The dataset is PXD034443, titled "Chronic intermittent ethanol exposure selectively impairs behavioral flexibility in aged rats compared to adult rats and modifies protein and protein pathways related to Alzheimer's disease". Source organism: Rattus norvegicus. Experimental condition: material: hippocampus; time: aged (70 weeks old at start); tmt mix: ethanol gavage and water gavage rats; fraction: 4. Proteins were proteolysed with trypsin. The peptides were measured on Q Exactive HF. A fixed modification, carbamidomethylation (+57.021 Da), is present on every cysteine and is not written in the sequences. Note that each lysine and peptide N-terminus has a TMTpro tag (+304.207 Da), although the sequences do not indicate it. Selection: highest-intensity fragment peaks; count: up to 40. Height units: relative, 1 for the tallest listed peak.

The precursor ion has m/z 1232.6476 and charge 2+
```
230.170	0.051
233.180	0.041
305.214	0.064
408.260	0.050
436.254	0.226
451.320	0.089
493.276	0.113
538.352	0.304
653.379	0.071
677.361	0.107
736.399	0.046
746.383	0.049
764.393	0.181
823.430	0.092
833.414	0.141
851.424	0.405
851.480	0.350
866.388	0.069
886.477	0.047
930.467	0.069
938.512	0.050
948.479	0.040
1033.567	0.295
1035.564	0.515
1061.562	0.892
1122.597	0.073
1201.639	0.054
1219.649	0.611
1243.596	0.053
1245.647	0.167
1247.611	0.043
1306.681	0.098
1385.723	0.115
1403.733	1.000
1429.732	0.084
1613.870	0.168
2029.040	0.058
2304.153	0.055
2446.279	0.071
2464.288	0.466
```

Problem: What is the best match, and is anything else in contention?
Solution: MGPSSSPIPSPSPSPTDSK
Probability correct: 0.99

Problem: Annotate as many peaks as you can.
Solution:
305.214	tag ion
408.260	a(1)
436.254	b(1)
451.320	y(1)
493.276	b(2)
538.352	y(2)
653.379	y(3)
677.361	b(4)
736.399	a(5)
746.383	b(5)-18
764.393	b(5)
823.430	a(6)
833.414	b(6)-18
851.424	b(6)
851.480	y(5)
930.467	b(7)-18
938.512	y(6)
948.479	b(7)
1033.567	a(8)
1035.564	y(7)
1061.562	b(8)
1122.597	y(8)
1201.639	y(9)-18
1219.649	y(9)
1245.647	b(10)
1306.681	y(10)
1385.723	y(11)-18
1403.733	y(11)
1429.732	b(12)
1613.870	y(13)
2029.040	y(18)
2464.288	prec

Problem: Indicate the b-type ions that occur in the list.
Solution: b1, b2, b4, b5, b6, b7, b8, b10 and b12.